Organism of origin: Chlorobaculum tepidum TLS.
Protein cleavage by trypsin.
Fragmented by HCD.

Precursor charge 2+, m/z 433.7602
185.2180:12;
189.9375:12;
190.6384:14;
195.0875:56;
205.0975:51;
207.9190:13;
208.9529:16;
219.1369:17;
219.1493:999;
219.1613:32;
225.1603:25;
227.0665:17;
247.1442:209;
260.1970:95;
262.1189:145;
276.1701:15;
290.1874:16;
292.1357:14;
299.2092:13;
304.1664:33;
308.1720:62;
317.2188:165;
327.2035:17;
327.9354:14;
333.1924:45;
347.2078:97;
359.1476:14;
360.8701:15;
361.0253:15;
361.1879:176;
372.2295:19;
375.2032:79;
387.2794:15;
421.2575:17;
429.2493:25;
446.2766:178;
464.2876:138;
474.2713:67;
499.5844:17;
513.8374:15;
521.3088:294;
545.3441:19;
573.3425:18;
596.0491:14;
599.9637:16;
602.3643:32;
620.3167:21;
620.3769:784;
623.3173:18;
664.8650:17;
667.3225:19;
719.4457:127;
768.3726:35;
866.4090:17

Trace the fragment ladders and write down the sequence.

With m/z 433.7602 and charge 2+, the precursor has a neutral mass of 865.506 Da.

y ladder as read from the C-terminus, with water plus a proton (19.018) as the base:
y2 260.1970: +241.1792 = a gap consistent with K + L/I
y3 317.2188: +57.0218 = G
y4 464.2876: +147.0688 = F
y5 521.3088: +57.0212 = G
y6 620.3769: +99.0681 = V
y7 719.4457: +99.0688 = V
Step from the last y ion to MH+: 147.07 = F

So far the sequence reads FVVGFG<241.1792>, with masses in place of the unread parts.

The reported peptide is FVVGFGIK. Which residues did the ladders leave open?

IK weighs 241.179, for the gap of 241.1792.
Peptide mass: 865.506 Da (calculated).

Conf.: 99%
Fragment annotation: 219.15 a2, 620.38 y6, 521.31 y5, 247.14 b2, 446.28 y4-H2O, 361.19 internal VGFG, 317.22 y3, 262.12 internal GFG, 464.29 y4, 719.45 y7, 260.20 y2, 375.20 internal GFGI, 205.10 internal GF, 304.17 internal VGF, 299.21 y3-H2O